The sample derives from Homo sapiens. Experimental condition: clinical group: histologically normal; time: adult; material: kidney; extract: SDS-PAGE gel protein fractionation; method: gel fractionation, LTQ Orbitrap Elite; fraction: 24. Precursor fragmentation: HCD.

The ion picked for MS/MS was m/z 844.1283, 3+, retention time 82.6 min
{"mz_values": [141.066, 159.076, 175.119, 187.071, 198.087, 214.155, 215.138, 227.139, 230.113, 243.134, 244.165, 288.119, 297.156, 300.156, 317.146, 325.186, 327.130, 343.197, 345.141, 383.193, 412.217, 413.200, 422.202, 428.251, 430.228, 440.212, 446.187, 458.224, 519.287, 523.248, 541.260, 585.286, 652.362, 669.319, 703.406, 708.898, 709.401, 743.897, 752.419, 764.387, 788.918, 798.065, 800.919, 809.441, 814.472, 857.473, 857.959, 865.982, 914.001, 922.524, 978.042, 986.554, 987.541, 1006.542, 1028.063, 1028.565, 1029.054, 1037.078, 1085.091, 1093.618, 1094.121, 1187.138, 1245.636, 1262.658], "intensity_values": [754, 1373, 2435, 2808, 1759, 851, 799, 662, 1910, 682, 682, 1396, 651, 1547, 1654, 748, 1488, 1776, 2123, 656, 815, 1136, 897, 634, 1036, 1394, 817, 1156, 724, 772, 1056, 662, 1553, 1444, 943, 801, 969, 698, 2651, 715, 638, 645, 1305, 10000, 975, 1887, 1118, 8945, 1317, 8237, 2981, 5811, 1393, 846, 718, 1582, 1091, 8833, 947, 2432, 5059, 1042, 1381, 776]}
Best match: QTDLTKLIISNN[+0.9840]KLQSLTDDLR
Probability: 40%
Runners-up: QTDLTKLIISN[+0.9840]NKLQSLTDDLR 30%; QTDLTKLIISNNKLQ[+0.9840]SLTDDLR 20%
The peaks do not settle the modification site.
Protein match: Leucine-rich repeat-containing protein 40 (LRRC40, Q9H9A6) | Location: 81-102 | Taxon: Homo sapiens | Neutral mass: 2529.363 Da
Annotation for the first candidate: y1 +R = 175.12, y16^2 = 922.52, y17^2 +K = 986.55, y18^2 +T = 1037.08, y19^2 +L = 1093.62, b2 +QT = 230.11, b3 +D = 345.14, b4 +L = 458.22, y14-NH3^2 = 800.92, y16-NH3^2 = 914.00, y17-NH3^2 = 978.04, y18-H2O^2 = 1028.06, y18-NH3^2 = 1028.57, y19-NH3^2 = 1085.09, b3-H2O = 327.13, b4-H2O = 440.21, b5-H2O = 541.26, a3 = 317.15, a4 = 430.23, int(LT) = 215.14, int(IISN) = 428.25, y19^2 M+1 = 1094.12